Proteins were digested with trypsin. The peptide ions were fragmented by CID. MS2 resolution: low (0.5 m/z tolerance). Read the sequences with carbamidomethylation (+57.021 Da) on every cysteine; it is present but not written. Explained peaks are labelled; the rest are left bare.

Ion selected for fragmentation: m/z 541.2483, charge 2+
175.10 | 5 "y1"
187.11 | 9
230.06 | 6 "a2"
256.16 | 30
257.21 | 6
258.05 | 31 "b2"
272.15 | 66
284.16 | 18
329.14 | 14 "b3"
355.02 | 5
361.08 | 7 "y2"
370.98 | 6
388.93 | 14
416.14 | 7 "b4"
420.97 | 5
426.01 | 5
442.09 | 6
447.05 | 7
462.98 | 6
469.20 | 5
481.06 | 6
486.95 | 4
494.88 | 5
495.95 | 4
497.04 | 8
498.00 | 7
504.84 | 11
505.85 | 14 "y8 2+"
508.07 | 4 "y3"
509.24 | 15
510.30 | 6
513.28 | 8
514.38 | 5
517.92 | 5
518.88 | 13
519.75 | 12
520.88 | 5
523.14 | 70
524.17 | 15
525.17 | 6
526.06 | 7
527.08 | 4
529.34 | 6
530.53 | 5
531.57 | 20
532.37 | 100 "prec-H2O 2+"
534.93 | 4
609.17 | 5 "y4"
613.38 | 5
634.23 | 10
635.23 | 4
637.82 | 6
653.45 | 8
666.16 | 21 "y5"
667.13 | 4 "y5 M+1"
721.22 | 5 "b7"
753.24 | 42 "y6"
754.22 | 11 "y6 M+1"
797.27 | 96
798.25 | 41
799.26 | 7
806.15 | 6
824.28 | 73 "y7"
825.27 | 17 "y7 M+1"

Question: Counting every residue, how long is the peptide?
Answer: The peptide has 9 residues.

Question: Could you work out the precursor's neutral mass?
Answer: Using (m/z − 1.00728) × 2, the mass is 1080.482 Da.

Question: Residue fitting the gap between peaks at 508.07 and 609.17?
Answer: Measured gap 101.10 versus residue mass 101.05: a match to threonine (T).

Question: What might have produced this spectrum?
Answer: AWASGTM[Oxidation]WR
Certainty: 99%
Not ruled out: none found

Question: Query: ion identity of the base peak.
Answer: The ion prec-H2O 2+ gives the peak at m/z 532.37; it corresponds to the whole peptide after loss of water.

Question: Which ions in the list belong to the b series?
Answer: b2, b3, b4 and b7.

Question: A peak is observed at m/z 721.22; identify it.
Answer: m/z 721.22 is labelled b7, which refers to the first 7 residues (AWASGTM), charge 1+.

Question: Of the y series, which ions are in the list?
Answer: y1, y2, y3, y4, y5, y6, y7 and y8.